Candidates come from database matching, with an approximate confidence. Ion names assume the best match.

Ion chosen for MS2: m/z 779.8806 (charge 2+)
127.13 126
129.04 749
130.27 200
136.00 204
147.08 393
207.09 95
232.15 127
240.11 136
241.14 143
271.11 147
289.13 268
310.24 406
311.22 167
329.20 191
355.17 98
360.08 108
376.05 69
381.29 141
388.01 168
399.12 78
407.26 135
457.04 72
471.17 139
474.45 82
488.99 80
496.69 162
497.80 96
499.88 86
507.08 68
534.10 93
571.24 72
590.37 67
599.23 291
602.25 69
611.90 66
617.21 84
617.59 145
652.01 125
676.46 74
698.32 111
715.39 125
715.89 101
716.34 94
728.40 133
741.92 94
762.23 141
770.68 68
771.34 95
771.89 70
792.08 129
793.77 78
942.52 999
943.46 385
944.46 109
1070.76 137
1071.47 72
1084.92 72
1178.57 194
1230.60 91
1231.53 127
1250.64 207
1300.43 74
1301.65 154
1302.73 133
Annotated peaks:
147.08: y_1 +K
310.24: y_2 +Y
381.29: y_3 +A
942.52: y_8
1070.76: y_9 +K
1230.60: y_10 +C(+57.02)
1301.65: y_11 +A
715.39: y_12 2+ +K
329.20: b_3 +EKA
1178.57: b_10
129.04: y_1-H2O
240.11: b_2-H2O
241.14: b_2-NH3
471.17: b_4-H2O
136.00: imm. Y
943.46: y_8 isotope
1302.73: y_11 isotope
Interpretation: EKAC(+57.02)KPETAYAYK (99%)
Theoretical neutral mass: 1557.7497 Da
Error: -2.0 ppm
Neutral mass: 1557.747 Da
Order not fixed by the main ion series: P6-Y10

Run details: In terms of species, the sample is from Mus musculus. Protease used: trypsin. MS2 resolution: low (0.5 m/z tolerance).